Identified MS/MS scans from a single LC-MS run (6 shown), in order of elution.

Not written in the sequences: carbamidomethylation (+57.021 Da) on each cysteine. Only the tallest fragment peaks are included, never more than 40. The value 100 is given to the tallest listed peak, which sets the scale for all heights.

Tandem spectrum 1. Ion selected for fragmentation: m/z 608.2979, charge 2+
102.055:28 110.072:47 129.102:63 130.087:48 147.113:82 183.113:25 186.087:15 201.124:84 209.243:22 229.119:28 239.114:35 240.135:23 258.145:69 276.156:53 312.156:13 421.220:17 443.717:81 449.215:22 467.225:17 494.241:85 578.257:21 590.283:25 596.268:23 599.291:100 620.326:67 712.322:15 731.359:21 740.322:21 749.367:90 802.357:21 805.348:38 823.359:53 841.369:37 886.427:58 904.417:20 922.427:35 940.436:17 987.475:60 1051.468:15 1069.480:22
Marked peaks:
m/z 147.113: y1
m/z 276.156: y2
m/z 620.326: y6
m/z 749.367: y7
m/z 886.427: y8
m/z 443.717: y8 2+
m/z 987.475: y9
m/z 494.241: y9 2+
m/z 229.119: b2
m/z 467.225: b4
m/z 596.268: b5
m/z 740.322: b7
m/z 841.369: b8
m/z 940.436: b9
m/z 1069.480: b10
m/z 129.102: y1-H2O
m/z 130.087: y1-NH3
m/z 258.145: y2-H2O
m/z 731.359: y7-H2O
m/z 312.156: b3-H2O
m/z 449.215: b4-H2O
m/z 578.257: b5-H2O
m/z 823.359: b8-H2O
m/z 922.427: b9-H2O
m/z 1051.468: b10-H2O
m/z 102.055: a1
m/z 201.124: a2
m/z 712.322: a7
m/z 599.291: p-H2O 2+
m/z 239.114: int(TH)
m/z 110.072: imm(H)
Candidates, best first:
1) Q[Deamidated]VTHEGSTVEK (confidence 99%)

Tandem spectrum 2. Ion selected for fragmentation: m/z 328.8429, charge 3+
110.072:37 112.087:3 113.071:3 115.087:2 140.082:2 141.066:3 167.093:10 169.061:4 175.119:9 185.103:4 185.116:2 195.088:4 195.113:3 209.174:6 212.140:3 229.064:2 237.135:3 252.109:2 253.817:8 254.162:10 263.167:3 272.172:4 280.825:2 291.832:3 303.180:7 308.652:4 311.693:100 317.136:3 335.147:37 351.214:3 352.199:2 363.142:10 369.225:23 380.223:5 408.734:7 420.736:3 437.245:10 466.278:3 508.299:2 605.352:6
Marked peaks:
m/z 175.119: y1
m/z 272.172: y2
m/z 369.225: y3
m/z 185.116: y3 2+
m/z 263.167: y4 2+
m/z 311.693: y5 2+
m/z 380.223: y6 2+
m/z 253.817: y6 3+
m/z 408.734: y7 2+
m/z 437.245: y8 2+
m/z 291.832: y8 3+
m/z 169.061: b2
m/z 363.142: b4
m/z 308.652: b6 2+
m/z 254.162: y2-H2O
m/z 351.214: y3-H2O
m/z 352.199: y3-NH3
m/z 508.299: y4-NH3
m/z 605.352: y5-NH3
m/z 303.180: y5-NH3 2+
m/z 141.066: a2
m/z 335.147: a4
m/z 167.093: int(GH-CO)
m/z 195.088: int(GH)
m/z 195.113: int(PP)
m/z 252.109: int(GGH)
m/z 110.072: imm(H)
m/z 112.087: imm(R-NH3)
Candidates, best first:
1) [Gln->pyro-Glu]-QGGHPRPPR (confidence 99%)

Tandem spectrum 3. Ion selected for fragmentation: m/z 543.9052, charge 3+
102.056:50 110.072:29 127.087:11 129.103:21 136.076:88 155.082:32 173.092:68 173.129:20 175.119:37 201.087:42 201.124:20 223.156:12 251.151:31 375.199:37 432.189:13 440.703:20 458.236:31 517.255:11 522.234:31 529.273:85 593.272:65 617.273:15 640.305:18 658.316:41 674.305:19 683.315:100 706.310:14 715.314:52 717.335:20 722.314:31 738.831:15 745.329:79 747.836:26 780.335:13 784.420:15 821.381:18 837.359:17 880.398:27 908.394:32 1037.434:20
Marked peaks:
m/z 175.119: y1
m/z 375.199: y3
m/z 522.234: y4
m/z 593.272: y5
m/z 722.314: y6
m/z 715.314: y11 2+
m/z 201.087: b2
m/z 617.273: b5
m/z 745.329: b6
m/z 908.394: b7
m/z 1037.434: b8
m/z 458.236: y4-CH4SO
m/z 529.273: y5-CH4SO
m/z 658.316: y6-CH4SO
m/z 821.381: y7-CH4SO
m/z 683.315: y11-CH4SO 2+
m/z 706.310: y11-H2O 2+
m/z 173.092: a2
m/z 717.335: a6
m/z 880.398: a7
m/z 102.056: imm(E)
m/z 136.076: imm(Y)
Candidates, best first:
1) AEMREQYEAM[Oxidation]AER (confidence 99%)

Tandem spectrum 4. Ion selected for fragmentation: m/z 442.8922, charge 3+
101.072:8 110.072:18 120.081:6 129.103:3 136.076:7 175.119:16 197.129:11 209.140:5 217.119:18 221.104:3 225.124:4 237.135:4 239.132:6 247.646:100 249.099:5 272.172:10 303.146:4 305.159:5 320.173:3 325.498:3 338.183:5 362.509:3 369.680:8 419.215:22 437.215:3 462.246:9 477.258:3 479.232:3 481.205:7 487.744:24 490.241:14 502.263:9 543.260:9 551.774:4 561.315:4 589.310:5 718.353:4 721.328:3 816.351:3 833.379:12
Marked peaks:
m/z 175.119: y1
m/z 247.646: y3 2+
m/z 305.159: y4 2+
m/z 369.680: y5 2+
m/z 419.215: y6 2+
m/z 487.744: y7 2+
m/z 325.498: y7 3+
m/z 551.774: y8 2+
m/z 225.124: b2
m/z 490.241: b4
m/z 589.310: b5
m/z 718.353: b6
m/z 833.379: b7
m/z 477.258: y3-NH3
m/z 239.132: y3-NH3 2+
m/z 721.328: y5-NH3
m/z 479.232: y7-NH3 2+
m/z 543.260: y8-NH3 2+
m/z 816.351: b7-NH3
m/z 197.129: a2
m/z 462.246: a4
m/z 561.315: a5
m/z 437.215: p-NH3 3+
m/z 209.140: int(HV-CO)
m/z 237.135: int(HV)
m/z 320.173: int(YR)
m/z 481.205: int(HVED)
m/z 101.072: imm(Q)
m/z 110.072: imm(H)
m/z 136.076: imm(Y)
Candidates, best first:
1) [Gln->pyro-Glu]-QLQHVEDYRR (confidence 99%)

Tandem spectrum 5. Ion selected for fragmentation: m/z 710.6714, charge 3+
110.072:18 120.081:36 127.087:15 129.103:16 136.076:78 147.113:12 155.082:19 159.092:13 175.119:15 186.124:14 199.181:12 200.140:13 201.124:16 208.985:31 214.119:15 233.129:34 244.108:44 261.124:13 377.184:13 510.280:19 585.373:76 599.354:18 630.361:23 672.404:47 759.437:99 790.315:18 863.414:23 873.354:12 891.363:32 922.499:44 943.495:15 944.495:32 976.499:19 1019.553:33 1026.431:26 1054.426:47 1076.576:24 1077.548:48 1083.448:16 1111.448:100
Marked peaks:
m/z 585.373: y5
m/z 672.404: y6
m/z 759.437: y7
m/z 922.499: y8
m/z 1019.553: y9
m/z 510.280: y9 2+
m/z 1076.576: y10
m/z 790.315: b7
m/z 891.363: b8
m/z 1054.426: b9
m/z 1111.448: b10
m/z 873.354: b8-H2O
m/z 1026.431: a9
m/z 1083.448: a10
m/z 127.087: int(GP-CO)
m/z 155.082: int(GP)
m/z 201.124: int(SL)
m/z 233.129: int(PY-CO)
m/z 261.124: int(PY)
m/z 136.076: imm(Y)
Candidates, best first:
1) SGCVRDDTYGPYSSPSLRI (confidence 90%)

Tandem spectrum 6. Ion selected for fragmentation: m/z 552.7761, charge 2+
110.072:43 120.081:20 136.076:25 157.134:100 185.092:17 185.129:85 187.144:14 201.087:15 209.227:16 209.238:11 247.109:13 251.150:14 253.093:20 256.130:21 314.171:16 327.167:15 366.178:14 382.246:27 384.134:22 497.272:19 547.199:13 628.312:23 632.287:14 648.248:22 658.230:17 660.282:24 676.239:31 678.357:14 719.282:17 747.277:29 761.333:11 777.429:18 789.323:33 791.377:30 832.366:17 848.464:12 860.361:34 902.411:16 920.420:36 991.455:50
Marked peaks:
m/z 382.246: y3
m/z 497.272: y4
m/z 628.312: y5
m/z 791.377: y6
m/z 920.420: y7
m/z 991.455: y8
m/z 185.129: b2
m/z 314.171: b3
m/z 860.361: b7
m/z 902.411: y7-H2O
m/z 157.134: a2
m/z 832.366: a7
m/z 201.087: int(AE)
m/z 251.150: int(HL)
m/z 253.093: int(N[Deamidated]H)
m/z 366.178: int(N[Deamidated]HL)
m/z 384.134: int(MN[Deamidated]H)
m/z 547.199: int(YMN[Deamidated]H)
m/z 110.072: imm(H)
m/z 136.076: imm(Y)
Candidates, best first:
1) IAEYMN[Deamidated]HLI (confidence 99%)

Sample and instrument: The analysed material came from Homo sapiens. Recorded for this sample: material: stimulated saliva; extract: LysC and trypsin digest; method: nano-LC C18 reversed phase, Q Exactive HF, top12 DDA HCD. Fragmentation was done with HCD.